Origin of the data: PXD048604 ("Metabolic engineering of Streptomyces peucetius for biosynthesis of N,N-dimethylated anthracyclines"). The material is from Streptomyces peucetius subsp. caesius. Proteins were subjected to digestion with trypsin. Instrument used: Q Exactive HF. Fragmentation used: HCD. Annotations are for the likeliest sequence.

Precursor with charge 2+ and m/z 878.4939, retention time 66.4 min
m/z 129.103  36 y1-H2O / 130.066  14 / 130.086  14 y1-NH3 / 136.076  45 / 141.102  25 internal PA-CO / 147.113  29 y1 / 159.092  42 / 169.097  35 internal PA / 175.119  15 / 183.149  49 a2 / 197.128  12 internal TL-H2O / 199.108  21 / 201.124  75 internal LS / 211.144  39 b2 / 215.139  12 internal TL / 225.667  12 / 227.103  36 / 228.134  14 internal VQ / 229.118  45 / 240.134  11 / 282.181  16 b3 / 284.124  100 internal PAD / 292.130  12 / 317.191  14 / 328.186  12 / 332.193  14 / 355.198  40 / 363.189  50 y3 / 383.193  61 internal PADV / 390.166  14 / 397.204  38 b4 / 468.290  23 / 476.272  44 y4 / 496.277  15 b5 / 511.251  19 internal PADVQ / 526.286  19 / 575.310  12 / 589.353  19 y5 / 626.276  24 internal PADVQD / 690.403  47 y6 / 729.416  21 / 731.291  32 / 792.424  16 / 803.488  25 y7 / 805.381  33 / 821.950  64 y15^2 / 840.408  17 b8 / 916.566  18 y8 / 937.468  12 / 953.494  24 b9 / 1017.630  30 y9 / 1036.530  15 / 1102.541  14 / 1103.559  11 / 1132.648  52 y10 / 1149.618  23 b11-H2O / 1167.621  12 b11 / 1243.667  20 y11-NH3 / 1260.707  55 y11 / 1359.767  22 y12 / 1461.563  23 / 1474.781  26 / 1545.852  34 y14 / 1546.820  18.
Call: IPADVQDTLITILSEK, high, 99%
Elemental formula: C78H134N18O27
Calculated monoisotopic mass: 1754.9666 Da
Cleavages seen: 14 of 15
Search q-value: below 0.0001
Protein: AAA family ATPase (OGH68_22335, A0ABY6ICJ8)
Protein's organism: Streptomyces peucetius
Order not fixed by the main ion series: S14-E15